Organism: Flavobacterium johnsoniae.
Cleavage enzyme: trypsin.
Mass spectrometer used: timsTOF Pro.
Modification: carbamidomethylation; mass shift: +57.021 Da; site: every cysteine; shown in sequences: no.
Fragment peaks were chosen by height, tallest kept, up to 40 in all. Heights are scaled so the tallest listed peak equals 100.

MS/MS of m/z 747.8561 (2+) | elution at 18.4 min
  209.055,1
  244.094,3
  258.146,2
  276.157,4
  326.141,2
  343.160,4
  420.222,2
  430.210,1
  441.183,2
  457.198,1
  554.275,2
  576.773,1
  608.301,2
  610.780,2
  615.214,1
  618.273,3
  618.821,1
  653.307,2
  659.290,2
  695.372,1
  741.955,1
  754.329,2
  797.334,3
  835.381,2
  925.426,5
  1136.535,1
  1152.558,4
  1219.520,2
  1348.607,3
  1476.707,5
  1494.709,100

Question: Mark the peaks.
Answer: y2+ at 276.157 | y6+ at 797.334 | y7+ at 925.426 | y9+ at 1152.558 | b2+ at 244.094 | b3+ at 343.160 | b11+ at 1348.607 | y2-H2O+ at 258.146 | precursor+ at 1494.709

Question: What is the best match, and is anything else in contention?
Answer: DQVNIKENYDEK
Probability: 0.99